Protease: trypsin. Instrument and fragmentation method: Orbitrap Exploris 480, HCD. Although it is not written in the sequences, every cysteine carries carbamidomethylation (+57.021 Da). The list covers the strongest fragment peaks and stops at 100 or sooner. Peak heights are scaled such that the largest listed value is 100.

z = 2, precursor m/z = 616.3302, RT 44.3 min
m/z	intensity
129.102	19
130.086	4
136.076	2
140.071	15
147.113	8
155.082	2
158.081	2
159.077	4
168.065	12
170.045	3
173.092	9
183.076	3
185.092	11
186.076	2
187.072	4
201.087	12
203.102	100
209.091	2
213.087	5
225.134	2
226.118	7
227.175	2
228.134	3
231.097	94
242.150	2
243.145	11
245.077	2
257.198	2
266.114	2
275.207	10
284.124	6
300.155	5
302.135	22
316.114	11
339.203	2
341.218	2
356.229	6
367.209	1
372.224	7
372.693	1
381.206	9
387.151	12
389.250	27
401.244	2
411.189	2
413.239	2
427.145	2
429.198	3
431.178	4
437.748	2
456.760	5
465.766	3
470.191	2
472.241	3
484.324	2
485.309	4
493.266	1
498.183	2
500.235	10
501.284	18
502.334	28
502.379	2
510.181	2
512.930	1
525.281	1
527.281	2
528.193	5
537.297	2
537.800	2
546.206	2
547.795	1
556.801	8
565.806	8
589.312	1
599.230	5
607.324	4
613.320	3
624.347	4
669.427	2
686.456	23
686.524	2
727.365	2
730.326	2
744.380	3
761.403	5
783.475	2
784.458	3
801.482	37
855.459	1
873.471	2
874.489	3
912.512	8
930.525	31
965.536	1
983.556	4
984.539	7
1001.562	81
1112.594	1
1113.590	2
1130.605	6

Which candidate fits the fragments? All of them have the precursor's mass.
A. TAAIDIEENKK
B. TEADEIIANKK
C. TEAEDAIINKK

C - TEAEDAIINKK. b and y ions with a match: 7 for A, 13 for B and 18 for C.

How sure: secure
What each peak is: 203.102: a2; 231.097: b2; 1001.562: y9; 801.482: y7; 930.525: y8; 502.334: y4; 389.250: y3; 686.456: y6; 302.135: b3; 129.102: y1-18; 501.284: y9^2; 201.087: EA internal; 387.151: AEDA internal; 316.114: AED internal; 243.145: NK internal; 275.207: y2; 173.092: EA-28 internal; 565.806: y10^2; 147.113: y1; 912.512: y8-18; 556.801: y10-18^2; 372.224: y3-17; 984.539: y9-17; 1130.605: y10; 284.124: b3-18; 356.229: INK internal; 213.087: b2-18; 300.155: DAI internal; 599.230: b6-18; 456.760: y8-18^2; 528.193: b5-18; 130.086: y1-17; 607.324: precursor-18^2; 431.178: b4; 983.556: y9-18; 159.077: DA-28 internal; 187.072: DA internal; 485.309: y4-17; 183.076: EA-18 internal; 429.198: EDAI internal; 465.766: y8^2; 784.458: y7-17; 228.134: IN internal; 730.326: b7; 257.198: y2-18; 669.427: y6-17; 413.239: DAII internal; 341.218: IIN internal; 484.324: y4-18; 245.077: ED internal; 546.206: b5; 783.475: y7-18; 1113.590: y10-18 M+1; 227.175: II internal; 401.244: y7^2; 1112.594: y10-18